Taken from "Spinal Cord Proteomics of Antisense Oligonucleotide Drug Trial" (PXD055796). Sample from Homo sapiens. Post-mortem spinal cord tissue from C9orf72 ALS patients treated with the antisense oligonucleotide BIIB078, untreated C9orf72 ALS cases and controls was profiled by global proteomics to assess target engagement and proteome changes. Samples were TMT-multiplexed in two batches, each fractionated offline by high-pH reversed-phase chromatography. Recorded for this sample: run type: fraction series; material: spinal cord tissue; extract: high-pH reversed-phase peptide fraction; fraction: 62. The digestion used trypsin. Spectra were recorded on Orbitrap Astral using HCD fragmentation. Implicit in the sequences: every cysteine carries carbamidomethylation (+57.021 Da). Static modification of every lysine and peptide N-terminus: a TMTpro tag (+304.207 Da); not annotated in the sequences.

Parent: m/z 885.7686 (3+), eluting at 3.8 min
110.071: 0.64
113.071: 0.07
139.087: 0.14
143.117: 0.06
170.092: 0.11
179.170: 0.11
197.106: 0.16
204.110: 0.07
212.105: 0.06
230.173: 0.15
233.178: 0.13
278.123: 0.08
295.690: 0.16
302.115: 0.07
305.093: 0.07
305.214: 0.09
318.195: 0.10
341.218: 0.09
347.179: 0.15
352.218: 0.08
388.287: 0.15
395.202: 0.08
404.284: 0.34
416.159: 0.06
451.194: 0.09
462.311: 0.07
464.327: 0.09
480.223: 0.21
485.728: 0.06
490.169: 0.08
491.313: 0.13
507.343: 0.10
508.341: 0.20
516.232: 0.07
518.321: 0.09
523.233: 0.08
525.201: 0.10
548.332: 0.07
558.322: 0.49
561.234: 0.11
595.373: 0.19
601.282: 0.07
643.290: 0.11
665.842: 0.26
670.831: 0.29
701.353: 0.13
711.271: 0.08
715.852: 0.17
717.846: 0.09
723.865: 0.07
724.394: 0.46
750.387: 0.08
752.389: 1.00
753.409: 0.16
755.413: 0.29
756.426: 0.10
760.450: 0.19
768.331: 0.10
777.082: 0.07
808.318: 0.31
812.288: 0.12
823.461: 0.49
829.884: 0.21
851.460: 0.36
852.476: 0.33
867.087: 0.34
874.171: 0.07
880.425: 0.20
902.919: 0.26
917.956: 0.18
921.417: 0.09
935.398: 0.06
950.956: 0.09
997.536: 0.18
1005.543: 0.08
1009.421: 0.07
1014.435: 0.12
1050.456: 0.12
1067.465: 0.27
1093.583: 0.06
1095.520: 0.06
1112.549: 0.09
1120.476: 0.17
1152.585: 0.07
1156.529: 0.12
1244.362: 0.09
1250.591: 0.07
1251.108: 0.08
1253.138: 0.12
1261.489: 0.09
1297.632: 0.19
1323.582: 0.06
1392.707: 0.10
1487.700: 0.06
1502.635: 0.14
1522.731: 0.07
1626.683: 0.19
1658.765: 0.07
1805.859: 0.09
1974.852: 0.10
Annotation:
- 110.071: Imm-H
- 305.093: internal-CSG
- 305.214: intact tag
- 404.284: b1
- 491.313: b2
- 508.341: y2
- 595.373: y3
- 670.831: b10-H2O²⁺
- 717.846: y10²⁺
- 724.394: a4
- 752.389: b4
- 755.413: y4
- 823.461: a5
- 829.884: b13²⁺
- 851.460: b5
- 902.919: y14²⁺
- 950.956: b15²⁺
- 997.536: y6
- 1005.543: b7
- 1095.520: y7-NH3
- 1112.549: y7
- 1297.632: y9
- 1658.765: b13
Leading candidate: VSTCVPGESHANDLECSGK (prob. 0.99)
PTMs: only the fixed ones
Bonds covered: 12 of 18
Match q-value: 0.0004
From protein: Delta and Notch-like epidermal growth factor-related receptor (DNER, Q8NFT8)
Organism: Homo sapiens
Measured neutral mass: 2654.284 Da